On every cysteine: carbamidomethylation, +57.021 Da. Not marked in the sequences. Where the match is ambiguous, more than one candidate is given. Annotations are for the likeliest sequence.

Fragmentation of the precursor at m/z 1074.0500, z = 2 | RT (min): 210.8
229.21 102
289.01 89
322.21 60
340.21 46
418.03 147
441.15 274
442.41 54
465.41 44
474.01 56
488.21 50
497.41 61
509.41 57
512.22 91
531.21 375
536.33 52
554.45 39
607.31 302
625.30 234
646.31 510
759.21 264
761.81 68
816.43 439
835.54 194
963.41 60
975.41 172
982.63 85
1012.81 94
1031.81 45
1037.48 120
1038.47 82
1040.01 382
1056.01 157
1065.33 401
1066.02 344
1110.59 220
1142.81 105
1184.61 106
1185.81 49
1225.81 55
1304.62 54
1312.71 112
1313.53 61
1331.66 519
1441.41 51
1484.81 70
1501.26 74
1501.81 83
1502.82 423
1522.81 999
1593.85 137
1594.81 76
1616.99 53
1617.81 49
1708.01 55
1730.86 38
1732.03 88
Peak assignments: y2 +NR at 289.01 | y3 +E at 418.03 | y4 +I at 531.21 | y5 +D at 646.31 | y6 +I at 759.21 | y7 +G at 816.43 | y8 +F at 963.41 | y9 +F at 1110.59 | y10 +D at 1225.81 | y11 +S at 1312.71 | y13 +PI at 1522.81 | y13^2 at 761.81 | y14 +A at 1593.85 | y17^2 +EIL at 975.41 | b4 at 441.15 | b5 +L at 554.45 | b6 +A at 625.30 | b8 +PI at 835.54 | b10 +SD at 1037.48 | b11 +F at 1184.61 | b12 +F at 1331.66 | b14 +GI at 1501.81 | b15 +D at 1616.99 | b5-H2O at 536.33 | b6-H2O at 607.31 | b14-NH3 at 1484.81 | p-H2O^2 at 1065.33 | p-NH3^2 at 1066.02 | b10+i at 1038.47 | y14+i at 1594.81 | b15+i at 1617.81
Candidate: TPEILAPISDFFGIDIENR (confident, 99%)
Modifications: none
Molecular formula: C98H151N23O31
Calculated monoisotopic mass: 2146.0946 Da
Precursor error: -4.3 ppm
Explained intensity: 74%
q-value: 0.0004
Organism: Desulfococcus multivorans
Observed mass: 2146.085 Da
Order not shown by the fragments: T1-P2, E3-I4, P7-I8, N18-R19

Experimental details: The origin of the sample is Desulfococcus multivorans DSM 2059. The sample: strain: 1be1 (DSM 2059); material: cells; extract: whole-cell lysate, tryptic digest (soluble proteins, shotgun). Proteins were cut into peptides with trypsin. These spectra were measured on Bruker Daltonics amaZon series. Fragments were measured at unit resolution, so match them within 0.5 m/z.